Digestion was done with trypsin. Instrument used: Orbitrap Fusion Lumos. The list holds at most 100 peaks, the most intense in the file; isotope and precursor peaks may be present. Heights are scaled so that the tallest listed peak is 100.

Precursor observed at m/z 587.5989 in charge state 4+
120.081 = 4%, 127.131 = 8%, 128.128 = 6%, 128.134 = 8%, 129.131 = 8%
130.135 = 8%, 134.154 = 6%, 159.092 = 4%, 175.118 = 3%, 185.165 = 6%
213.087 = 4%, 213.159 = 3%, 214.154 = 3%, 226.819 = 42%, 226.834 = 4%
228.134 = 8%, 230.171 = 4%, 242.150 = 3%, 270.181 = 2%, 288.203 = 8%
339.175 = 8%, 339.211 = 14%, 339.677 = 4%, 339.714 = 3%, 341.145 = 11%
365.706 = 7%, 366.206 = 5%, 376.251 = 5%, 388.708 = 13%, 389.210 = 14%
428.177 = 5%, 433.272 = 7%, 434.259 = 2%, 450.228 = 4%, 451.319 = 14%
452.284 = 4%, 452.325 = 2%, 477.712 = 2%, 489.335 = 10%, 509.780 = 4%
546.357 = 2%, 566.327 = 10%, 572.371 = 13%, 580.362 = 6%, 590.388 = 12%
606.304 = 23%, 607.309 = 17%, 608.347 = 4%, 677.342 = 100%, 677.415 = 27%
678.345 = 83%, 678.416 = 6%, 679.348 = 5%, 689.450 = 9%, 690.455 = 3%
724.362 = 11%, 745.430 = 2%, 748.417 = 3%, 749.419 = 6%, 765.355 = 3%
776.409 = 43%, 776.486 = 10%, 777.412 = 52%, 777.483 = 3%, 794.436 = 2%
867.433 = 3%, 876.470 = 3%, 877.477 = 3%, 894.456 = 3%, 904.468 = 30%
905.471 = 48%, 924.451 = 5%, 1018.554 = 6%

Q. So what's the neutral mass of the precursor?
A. First m/z − 1.00728, then × 4: 2346.366 Da.

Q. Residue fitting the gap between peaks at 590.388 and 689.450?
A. It works out to 99.062, which fits valine (V) (residue mass 99.068).

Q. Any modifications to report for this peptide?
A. Yes, the peptide is modified: a TMTpro tag on the N-terminus and a TMTpro tag on K16.

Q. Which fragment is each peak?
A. tag reporter 127.131, tag reporter 128.128, tag reporter 128.134, tag reporter 129.131, tag reporter 130.135, tag reporter 134.154, y3(2+) 339.211, y3(2+) M+1 339.714, b1 376.251, y1 451.319, y1 M+1 452.325, b2 489.335, b3-H2O 572.371, y2 580.362, b3 590.388, y3 677.415, y3 M+1 678.416, b4 689.450, b4 M+1 690.455, b5 776.486, b5 M+1 777.483

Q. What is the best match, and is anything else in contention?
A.
  (tmtpro)-ALTVSPDQVLQLTPEK(tmtpro) [high, 99%]

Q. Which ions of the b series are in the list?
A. b1, b2, b3, b4 and b5.